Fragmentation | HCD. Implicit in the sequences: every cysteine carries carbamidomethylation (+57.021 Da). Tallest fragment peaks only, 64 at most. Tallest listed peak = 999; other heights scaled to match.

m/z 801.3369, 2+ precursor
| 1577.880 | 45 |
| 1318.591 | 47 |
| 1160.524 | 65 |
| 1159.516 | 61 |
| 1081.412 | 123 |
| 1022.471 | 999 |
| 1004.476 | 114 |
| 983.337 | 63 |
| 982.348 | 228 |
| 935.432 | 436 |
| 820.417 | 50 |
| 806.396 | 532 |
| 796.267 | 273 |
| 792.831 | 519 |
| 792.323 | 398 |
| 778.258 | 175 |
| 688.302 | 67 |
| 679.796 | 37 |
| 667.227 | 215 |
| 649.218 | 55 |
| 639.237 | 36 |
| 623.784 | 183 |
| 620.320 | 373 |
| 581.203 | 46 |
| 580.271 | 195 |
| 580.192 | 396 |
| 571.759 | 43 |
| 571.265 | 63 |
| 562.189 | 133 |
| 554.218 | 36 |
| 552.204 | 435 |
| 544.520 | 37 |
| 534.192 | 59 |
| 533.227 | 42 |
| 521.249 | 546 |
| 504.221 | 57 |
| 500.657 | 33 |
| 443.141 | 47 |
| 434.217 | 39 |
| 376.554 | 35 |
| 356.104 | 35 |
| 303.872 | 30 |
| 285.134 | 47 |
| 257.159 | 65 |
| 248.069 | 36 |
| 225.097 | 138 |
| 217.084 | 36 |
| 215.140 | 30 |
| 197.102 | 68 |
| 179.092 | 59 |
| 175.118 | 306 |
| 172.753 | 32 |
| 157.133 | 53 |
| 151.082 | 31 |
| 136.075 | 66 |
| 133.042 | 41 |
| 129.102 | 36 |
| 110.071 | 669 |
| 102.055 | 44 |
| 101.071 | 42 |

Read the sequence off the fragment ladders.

At charge 2+, a precursor m/z of 801.3369 gives a neutral mass of 1600.659 Da.

y series (read from the C-terminus; start 19.018, water plus a proton):
y1 175.118: +156.100 = R
y3 434.217: +259.099 = a mass that would fit C(+57.02) + V, or M + Q
y4 521.249: +87.032 = S
y5 620.320: +99.071 = V
y6 806.396: +186.076 = W
y7 935.432: +129.036 = E
y8 1022.471: +87.039 = S
y9 1159.516: +137.045 = H
The gap from the last y ion to the whole peptide (MH+) is 442.15, which corresponds to a gap of unknown composition

Starting from a proton (1.007), the b series reads from the N-terminus:
b ion 356.104: +355.097 = a gap of unknown composition
b ion 443.141: +87.037 = S
b ion 580.192: +137.051 = H
b ion 667.227: +87.035 = S
b ion 796.267: +129.040 = E
b ion 982.348: +186.081 = W
b ion 1081.412: +99.064 = V

Partial sequence: [355.097 Da]SHSEWVS[259.099 Da]R.

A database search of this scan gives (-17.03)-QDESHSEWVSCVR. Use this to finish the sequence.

The gap of 355.097 is (-17.03)-QDE, calculated 355.102.
The gap of 259.099 is C(+57.02)V, calculated 259.099.
The peptide's calculated mass is 1600.658 Da.

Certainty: 99%
Labelled peaks:
101.071,immonium Q
102.055,immonium E
110.071,immonium H
133.042,immonium C(cam)
175.118,y1
197.102,int SH-CO
225.097,int SH
248.069,int SC
257.159,y2-NH3
356.104,b3
434.217,y3
443.141,b4
504.221,y4-NH3
521.249,y4
552.204,a5
562.189,b5-H2O
571.265,y9-H2O++
571.759,y9-NH3++
580.192,b5
580.271,y9++
620.320,y5
623.784,y10++
639.237,a6
649.218,b6-H2O
667.227,b6
679.796,y11-NH3++
688.302,y11++
778.258,b7-H2O
792.323,parent-H2O++
792.831,parent-NH3++
796.267,b7
806.396,y6
935.432,y7
982.348,b8
1004.476,y8-H2O
1022.471,y8
1081.412,b9
1159.516,y9
1160.524,y9 iso1